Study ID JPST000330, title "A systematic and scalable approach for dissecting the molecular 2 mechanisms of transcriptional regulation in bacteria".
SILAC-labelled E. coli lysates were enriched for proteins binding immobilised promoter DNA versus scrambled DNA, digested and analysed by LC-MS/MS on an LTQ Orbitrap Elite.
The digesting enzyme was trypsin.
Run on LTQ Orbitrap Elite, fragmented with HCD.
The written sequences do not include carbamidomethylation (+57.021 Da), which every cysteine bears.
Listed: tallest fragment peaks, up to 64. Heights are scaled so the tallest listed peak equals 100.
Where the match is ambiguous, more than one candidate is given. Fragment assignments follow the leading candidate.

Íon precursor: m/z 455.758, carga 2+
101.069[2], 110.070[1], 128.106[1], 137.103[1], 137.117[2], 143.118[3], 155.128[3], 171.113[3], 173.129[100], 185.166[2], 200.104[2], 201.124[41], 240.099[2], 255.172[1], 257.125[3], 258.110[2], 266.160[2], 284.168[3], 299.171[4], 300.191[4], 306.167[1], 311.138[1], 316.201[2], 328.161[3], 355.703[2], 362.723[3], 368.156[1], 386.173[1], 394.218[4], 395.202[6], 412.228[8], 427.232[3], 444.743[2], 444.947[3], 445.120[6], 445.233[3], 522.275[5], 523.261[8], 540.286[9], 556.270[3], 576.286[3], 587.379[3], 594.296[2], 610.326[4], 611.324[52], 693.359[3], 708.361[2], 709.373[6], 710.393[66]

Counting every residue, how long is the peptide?
9 residues long.

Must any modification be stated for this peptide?
Yes, this peptide carries a heavy SILAC label on K9.

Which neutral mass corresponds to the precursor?
Mass (neutral) 909.501 Da, computed as (m/z − 1.00728) × 2.

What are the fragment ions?
155.128 = y1 +K(+8.01); 284.168 = y2 +E; 412.228 = y3 +Q; 540.286 = y5 +GA; 611.324 = y6 +A; 306.167 = y6^2+; 710.393 = y7 +V; 355.703 = y7^2+; 201.124 = b2 +IS; 300.191 = b3 +V; 137.117 = y1-H2O; 266.160 = y2-H2O; 394.218 = y3-H2O; 395.202 = y3-NH3; 522.275 = y5-H2O; 523.261 = y5-NH3; 594.296 = y6-NH3; 693.359 = y7-NH3; 610.326 = b7-NH3; 173.129 = a2; 143.118 = int. VA-CO; 171.113 = int. VA; 200.104 = int. AQ; 240.099 = int. QE-H2O; 257.125 = int. GAQ; 258.110 = int. QE; 299.171 = int. VAGA; 328.161 = int. AGAQ; 386.173 = int. GAQE; 101.069 = imm. Q

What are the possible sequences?
#1 ISVAGAQEK(+8.01) [0.99]

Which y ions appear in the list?
y1, y2, y3, y5, y6 and y7.

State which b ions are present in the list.
b2 and b3.

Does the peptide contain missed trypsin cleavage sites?
No site was missed.

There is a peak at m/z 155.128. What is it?
The signal at m/z 155.128 is annotated y1: the last residue (K), charge 1+.